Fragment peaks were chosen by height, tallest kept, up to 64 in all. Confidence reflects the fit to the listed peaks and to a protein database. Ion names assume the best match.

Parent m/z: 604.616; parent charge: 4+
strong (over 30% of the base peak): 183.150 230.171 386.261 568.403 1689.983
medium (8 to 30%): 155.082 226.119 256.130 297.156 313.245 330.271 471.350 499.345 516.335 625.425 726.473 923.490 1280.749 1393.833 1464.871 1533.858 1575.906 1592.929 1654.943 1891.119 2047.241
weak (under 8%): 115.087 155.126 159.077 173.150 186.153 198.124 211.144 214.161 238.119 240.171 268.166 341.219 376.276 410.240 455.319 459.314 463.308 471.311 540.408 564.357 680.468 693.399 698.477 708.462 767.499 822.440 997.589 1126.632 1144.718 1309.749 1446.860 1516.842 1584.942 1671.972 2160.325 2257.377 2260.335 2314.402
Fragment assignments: 463.308 y2 | 564.357 y3 | 693.399 y4 | 822.440 y5 | 923.490 y6 | 1280.749 y7 | 1393.833 y8 | 1464.871 y9 | 1592.929 y10 | 1689.983 y11 | 2047.241 y12 | 2160.325 y13 | 2257.377 y14 | 2314.402 y15 | 159.077 b2 | 256.130 b3 | 726.473 b5 | 1446.860 y9-H2O | 1575.906 y10-NH3 | 1671.972 y11-H2O | 238.119 b3-H2O | 708.462 b5-H2O | 698.477 a5 | 268.166 internal-GPI | 297.156 internal-PQA | 410.240 internal-PQAI | 568.403 internal-PIK[TMT6plex] | 625.425 internal-GPIK[TMT6plex] | 767.499 internal-PQAIK[TMT6plex] | 230.171 tag ion
Sequence: TGPIK[TMT6plex]PQAIK[TMT6plex]TEETK[TMT6plex]S (almost certain)
Modifications: a TMT 6/10/11-plex tag on K5, a TMT 6/10/11-plex tag on K10 and a TMT 6/10/11-plex tag on K15 | Chemical formula: C99[13C]12H190N23[15N]3O32 | Calculated monoisotopic mass: 2414.4353 Da | Intensity explained: 61% | Cleavages seen: 14 of 15 | Neutral mass: 2414.435 Da

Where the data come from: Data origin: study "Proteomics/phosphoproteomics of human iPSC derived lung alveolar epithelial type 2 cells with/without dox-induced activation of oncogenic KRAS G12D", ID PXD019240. Derived from Homo sapiens. Sample conditions: strain: iPSC line with NKX2-1 GFP and SFTPC tdTomato reporters; material: iPSC-derived alveolar epithelial type 2 cells; genotype: doxycycline-inducible KRAS G12D in AAVS1; extract: whole proteome; tmt mix: doxycycline vs vehicle. Protease for the digest: trypsin. The peptides were measured on Q Exactive HF-X. Processing: isotope clusters collapsed and converted to charge 1; other peaks left as measured.